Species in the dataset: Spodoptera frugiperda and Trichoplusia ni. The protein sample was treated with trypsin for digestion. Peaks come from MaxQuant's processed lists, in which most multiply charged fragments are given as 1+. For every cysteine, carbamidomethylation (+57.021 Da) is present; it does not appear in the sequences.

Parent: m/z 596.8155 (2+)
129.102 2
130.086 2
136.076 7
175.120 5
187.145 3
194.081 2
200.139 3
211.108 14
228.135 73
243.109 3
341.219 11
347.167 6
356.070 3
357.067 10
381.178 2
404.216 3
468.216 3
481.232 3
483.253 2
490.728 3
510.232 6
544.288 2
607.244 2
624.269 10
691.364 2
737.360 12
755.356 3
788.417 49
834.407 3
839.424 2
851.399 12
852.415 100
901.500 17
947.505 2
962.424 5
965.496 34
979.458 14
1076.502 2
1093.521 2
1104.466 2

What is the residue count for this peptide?
Residues: 11.

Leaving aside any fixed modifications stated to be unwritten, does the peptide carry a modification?
Yes. To be listed: oxidation on M10.

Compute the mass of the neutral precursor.
A neutral mass of 1191.616 Da follows from (m/z − 1.00728) × 2.

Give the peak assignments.
- 381.178: y3
- 468.216: y4
- 755.356: y7
- 852.415: y8
- 965.496: y9
- 483.253: y9(2+)
- 228.135: b2
- 341.219: b3
- 129.102: y1-H2O
- 130.086: y1-NH3
- 404.216: y4-CH4SO
- 691.364: y7-CH4SO
- 737.360: y7-H2O
- 788.417: y8-CH4SO
- 834.407: y8-H2O
- 901.500: y9-CH4SO
- 211.108: b2-NH3
- 200.139: a2

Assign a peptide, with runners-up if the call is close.
VQLPSSLSSM(ox)K
Assignment confidence: 99%

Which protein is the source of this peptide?
Uncharacterized protein LOC113494730 (LOC113494730, A0A7E5VL01, Trichoplusia ni), residues 386 to 396.